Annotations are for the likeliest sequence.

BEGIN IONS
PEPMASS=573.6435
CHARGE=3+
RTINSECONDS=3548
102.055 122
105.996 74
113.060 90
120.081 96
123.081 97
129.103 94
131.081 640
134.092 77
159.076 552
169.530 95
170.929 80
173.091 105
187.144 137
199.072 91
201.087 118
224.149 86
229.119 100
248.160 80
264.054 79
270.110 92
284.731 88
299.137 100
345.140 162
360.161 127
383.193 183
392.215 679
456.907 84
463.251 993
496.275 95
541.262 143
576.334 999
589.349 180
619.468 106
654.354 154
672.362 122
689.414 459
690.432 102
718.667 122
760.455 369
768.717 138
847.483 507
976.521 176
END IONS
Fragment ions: 248.160 y2 +TK, 392.215 y4 +GS, 463.251 y5 +A, 576.334 y6 +L, 689.414 y7 +L, 760.455 y8 +A, 847.483 y9 +S, 976.521 y10 +E, 159.076 b2 +SA, 345.140 b4 +AD, 672.362 b7 +LTL, 129.103 y1-H2O, 541.262 b6-H2O, 654.354 b7-H2O, 131.081 a2, 173.091 internal AE-CO, 201.087 internal AE, 229.119 internal DL, 102.055 imm. E
Best match: SAADLTLAESALLAGSTK 99%
Modifications: none; Formula: C73H127N19O28; Mass error: -0.7 ppm; Matched intensity: 73%; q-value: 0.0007; Protein match: Penicillin-binding protein 1A (CD630_07810, Q189X7); Location: 236-253; Order not fixed by the main ion series: S1-A2, A3-D4, L5-L7, G15-S16, T17-K18

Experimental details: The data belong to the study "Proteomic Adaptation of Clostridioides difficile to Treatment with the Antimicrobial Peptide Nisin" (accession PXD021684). The sample is from Clostridioides difficile 630. The protease used was trypsin. Fragmented by HCD.